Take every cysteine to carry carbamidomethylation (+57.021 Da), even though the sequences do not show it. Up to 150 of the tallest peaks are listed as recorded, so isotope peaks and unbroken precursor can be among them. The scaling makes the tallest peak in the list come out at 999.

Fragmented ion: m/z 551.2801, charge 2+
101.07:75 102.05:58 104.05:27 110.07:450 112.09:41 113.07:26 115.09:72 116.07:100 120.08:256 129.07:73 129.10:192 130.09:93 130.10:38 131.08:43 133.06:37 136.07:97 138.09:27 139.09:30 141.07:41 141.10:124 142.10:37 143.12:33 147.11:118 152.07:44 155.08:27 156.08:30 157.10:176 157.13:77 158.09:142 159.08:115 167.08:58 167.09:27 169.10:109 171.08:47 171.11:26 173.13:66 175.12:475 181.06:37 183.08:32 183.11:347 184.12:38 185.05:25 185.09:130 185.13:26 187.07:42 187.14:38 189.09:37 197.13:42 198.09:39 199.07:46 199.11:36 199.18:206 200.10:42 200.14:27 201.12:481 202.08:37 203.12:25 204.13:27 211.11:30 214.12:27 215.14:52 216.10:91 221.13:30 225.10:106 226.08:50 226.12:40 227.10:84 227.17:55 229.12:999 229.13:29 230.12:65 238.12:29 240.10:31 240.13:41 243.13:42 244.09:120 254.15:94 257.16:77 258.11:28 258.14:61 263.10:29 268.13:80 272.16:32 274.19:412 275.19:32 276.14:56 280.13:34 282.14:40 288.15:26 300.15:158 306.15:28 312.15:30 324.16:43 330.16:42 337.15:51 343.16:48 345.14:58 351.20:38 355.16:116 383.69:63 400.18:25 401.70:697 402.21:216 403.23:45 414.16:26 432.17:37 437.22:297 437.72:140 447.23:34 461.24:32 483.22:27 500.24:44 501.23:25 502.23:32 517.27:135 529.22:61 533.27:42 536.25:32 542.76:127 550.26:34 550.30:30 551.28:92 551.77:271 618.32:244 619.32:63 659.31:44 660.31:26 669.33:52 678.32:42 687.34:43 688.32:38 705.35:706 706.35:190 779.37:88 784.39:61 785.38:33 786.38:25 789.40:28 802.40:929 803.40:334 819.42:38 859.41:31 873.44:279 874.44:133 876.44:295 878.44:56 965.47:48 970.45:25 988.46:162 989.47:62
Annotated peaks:
y_1 175.12
y_2 274.19
y_3 403.23
y_4 517.27
y_5 618.32
y_6 705.35
y_7 802.40
y_7(2+) 401.70
y_8 873.44
y_8(2+) 437.22
y_9 988.46
b_2 229.12
b_3 300.15
y_1-NH3 158.09
y_2-NH3 257.16
y_4-NH3 500.24
y_6-H2O 687.34
y_6-NH3 688.32
y_7-H2O 784.39
y_7-NH3 785.38
y_9-H2O 970.45
b_2-H2O 211.11
b_3-H2O 282.14
a_2 201.12
a_3 272.16
precursor-NH3(2+) 542.76
precursor(2+) 551.28
internal AP-CO 141.10
internal PS-CO 157.10
internal DA-CO 159.08
internal PS-H2O 167.08
internal AP 169.10
internal ST-H2O 171.08
internal PS 185.09
internal DA 187.07
internal ST 189.09
internal TN-H2O 198.09
internal TN 216.10
internal NE-H2O 226.08
internal NE 244.09
internal NEV 343.16
internal TNE 345.14
internal PSTN 400.18
internal STNE 432.17
internal PSTNE 529.22
imm. E 102.05
imm. R-NH3 112.09
b_2 13C 230.12
y_2 13C 275.19
y_7(2+) 13C 402.21
y_8(2+) 13C 437.72
y_5 13C 619.32
y_6 13C 706.35
y_7-NH3 13C 786.38
y_7 13C 803.40
y_8 13C 874.44
y_9 13C 989.47
Interpretation: LDAPSTNEVR, 99%
Molecular formula: C45H76N14O18; Matched intensity: 62%; Backbone bonds with an ion: 9 of 9; From protein: Fibronectin type III domain containing protein (Bm4801, A0A4E9F3V9); Protein's organism: Brugia malayi; Measured neutral mass: 1100.546 Da

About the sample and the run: organism=Brugia malayi. Sample details: material: microfilariae; time: microfilariae; treatment: PNGase F deglycosylation in 18O water; extract: total tryptic peptides (no enrichment). Cleavage enzyme: trypsin. How were the spectra acquired? On Q Exactive, using HCD.